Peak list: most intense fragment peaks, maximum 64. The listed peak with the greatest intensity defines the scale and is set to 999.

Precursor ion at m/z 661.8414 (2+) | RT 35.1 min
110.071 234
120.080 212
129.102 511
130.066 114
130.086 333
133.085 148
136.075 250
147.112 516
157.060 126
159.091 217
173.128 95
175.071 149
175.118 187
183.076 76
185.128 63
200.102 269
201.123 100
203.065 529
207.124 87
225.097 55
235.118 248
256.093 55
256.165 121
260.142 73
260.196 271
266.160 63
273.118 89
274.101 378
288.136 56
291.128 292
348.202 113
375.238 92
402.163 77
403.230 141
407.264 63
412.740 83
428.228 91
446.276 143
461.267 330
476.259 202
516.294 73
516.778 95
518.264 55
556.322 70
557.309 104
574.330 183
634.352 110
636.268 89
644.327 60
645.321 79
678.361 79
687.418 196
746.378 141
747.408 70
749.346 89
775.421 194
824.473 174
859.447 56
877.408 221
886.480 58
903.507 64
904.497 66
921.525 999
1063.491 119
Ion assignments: {"147.11": "y1 +K", "260.20": "y2 +L", "446.28": "y3 +W", "574.33": "y4 +Q", "687.42": "y5 +I", "824.47": "y6 +H", "412.74": "y6²⁺", "921.53": "y7 +P", "461.27": "y7²⁺", "203.07": "b2 +SD", "274.10": "b3 +A", "402.16": "b4 +Q", "636.27": "b6 +PH", "749.35": "b7 +I", "877.41": "b8 +Q", "1063.49": "b9 +W", "129.10": "y1-H2O", "130.09": "y1-NH3", "556.32": "y4-H2O", "557.31": "y4-NH3", "904.50": "y7-NH3", "516.78": "y8-NH3²⁺", "256.09": "b3-H2O", "175.07": "a2", "200.10": "internal AQ", "207.12": "internal PH-CO", "235.12": "internal PH", "348.20": "internal PHI", "428.23": "internal IQW", "476.26": "internal QPHI", "775.42": "internal PHIQWL", "110.07": "imm(H)", "159.09": "imm(W)"}
Peptide call: SDAQPHIQWLK
Chance of being right: 0.75
Alternative assignments: SDAQPHIQWIK - 0.25
Mass alone cannot separate the I and L versions.
Neutral mass: 1321.668 Da

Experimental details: The sample is from Homo sapiens. Conditions of this sample: strain: A549; material: cell lysate immunoprecipitate; extract: anti-FLAG immunoprecipitation. Proteins were subjected to digestion with trypsin. The mass spectrometer used was Orbitrap Exploris 480, with HCD as the fragmentation method.